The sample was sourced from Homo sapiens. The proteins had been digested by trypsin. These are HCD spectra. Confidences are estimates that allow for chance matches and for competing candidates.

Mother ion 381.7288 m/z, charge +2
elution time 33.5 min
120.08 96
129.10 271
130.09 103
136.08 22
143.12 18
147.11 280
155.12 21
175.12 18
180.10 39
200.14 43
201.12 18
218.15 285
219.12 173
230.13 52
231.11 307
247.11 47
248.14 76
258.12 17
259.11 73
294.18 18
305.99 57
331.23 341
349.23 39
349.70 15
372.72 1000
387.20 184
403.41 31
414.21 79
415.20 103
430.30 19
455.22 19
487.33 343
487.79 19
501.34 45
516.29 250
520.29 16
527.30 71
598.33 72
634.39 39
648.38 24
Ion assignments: y1+ +K (147.11); y2+ +A (218.15); y3+ +I (331.23); y4+ +V (430.30); y5+ +G (487.33); y6+ +F (634.39); y1-H2O+ (129.10); y1-NH3+ (130.09); y2-H2O+ (200.14); y2-NH3+ (201.12); b2-H2O+ (258.12); b2-NH3+ (259.11); b4-H2O+ (414.21); b4-NH3+ (415.20); b5-H2O+ (527.30); b6-H2O+ (598.33); a2+ (248.14); p-H2O++ (372.72); immonium F (120.08)
Top candidate: QFGVIAK
P(correct): 99%
Also possible: none close
Mods: none
Molecular formula: C36H59N9O9
Precursor error: -0.7 ppm
Intensity explained: 70%
Bond coverage: 6 of 6
Species: Homo sapiens
Neutral mass: 761.443 Da
Stretches of unproven order: none